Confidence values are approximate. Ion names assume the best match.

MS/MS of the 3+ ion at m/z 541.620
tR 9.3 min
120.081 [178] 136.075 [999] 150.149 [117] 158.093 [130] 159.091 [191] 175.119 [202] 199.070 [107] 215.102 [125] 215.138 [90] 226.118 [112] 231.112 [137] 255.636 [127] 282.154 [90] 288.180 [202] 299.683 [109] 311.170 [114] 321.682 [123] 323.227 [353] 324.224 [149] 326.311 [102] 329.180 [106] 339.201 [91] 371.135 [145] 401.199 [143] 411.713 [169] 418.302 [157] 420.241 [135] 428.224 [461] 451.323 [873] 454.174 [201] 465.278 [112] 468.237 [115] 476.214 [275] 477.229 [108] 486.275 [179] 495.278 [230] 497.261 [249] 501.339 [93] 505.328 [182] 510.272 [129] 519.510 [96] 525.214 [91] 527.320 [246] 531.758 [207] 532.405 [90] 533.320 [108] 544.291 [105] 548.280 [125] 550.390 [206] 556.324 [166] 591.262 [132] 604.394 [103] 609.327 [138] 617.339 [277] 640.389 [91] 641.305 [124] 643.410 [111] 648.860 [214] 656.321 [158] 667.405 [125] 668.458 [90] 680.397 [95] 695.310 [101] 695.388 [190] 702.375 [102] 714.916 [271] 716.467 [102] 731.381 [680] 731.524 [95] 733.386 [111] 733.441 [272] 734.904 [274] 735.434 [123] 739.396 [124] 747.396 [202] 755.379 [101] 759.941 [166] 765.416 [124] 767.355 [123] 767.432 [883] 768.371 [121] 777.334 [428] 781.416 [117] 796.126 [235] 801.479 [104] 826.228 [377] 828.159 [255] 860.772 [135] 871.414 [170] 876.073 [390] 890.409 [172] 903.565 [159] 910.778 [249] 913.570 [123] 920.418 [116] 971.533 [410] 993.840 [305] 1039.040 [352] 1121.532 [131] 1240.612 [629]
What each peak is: y(1) 175.12; y(4) 591.26; y(5) 777.33; y(6) 890.41; b(1) 418.30; b(2) 505.33; b(3) 604.39; b(4) 733.44; y(1)-NH3 158.09; immonium W 159.09
Peptide call: [TMTpro]-LSVEIWDWDR
Match confidence: high, 90%
Modifications: a TMTpro tag on the N-terminus | Elemental formula: C69[13C]7H112N16[15N]2O21 | Explained intensity: 10% | Protein: Protein kinase C alpha type (PRKCA, P17252) | Taxon: Homo sapiens | Observed mass: 1621.838 Da | Residues the ladder does not order: D7-D9

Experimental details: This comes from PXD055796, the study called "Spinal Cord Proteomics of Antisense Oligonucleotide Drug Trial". Taxon: Homo sapiens. Experimental condition: run type: fraction series; material: spinal cord tissue; extract: high-pH reversed-phase peptide fraction; fraction: 86. The protease used was trypsin. Mass spectrometer Orbitrap Astral, fragmentation HCD.